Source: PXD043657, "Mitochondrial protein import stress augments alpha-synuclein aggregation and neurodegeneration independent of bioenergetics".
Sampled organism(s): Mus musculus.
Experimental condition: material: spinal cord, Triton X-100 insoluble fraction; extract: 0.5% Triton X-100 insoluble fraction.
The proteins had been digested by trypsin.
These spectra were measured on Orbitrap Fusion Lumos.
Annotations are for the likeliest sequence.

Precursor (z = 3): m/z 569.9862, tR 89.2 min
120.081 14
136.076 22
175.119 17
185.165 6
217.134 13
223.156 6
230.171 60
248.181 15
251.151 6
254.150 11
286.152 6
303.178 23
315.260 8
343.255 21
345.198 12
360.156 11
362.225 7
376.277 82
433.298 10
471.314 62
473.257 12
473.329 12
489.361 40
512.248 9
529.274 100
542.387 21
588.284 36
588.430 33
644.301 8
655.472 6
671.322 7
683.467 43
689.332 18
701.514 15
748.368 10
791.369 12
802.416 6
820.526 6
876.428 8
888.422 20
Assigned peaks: 120.081 imm. F; 175.119 y1; 223.156 internal-LH-CO; 230.171 intact tag; 251.151 internal-LH; 286.152 y2-NH3; 303.178 y2; 315.260 a1; 343.255 b1; 360.156 internal-PFD; 471.314 b2; 512.248 y4-NH3; 529.274 y4; 542.387 a3; 644.301 y5; 655.472 a4; 683.467 b4; 791.369 y6; 820.526 b5; 888.422 y7
Assignment: (tmt)-LQVLHPFDPEQR, 99%
Mods: a TMT 6/10/11-plex tag on the N-terminus; Error: +3.6 ppm; Share of listed intensity explained: 55%; Cleavages seen: 9 of 11; From protein: E3 ubiquitin-protein ligase makorin-2 (Mkrn2, Q9ERV1)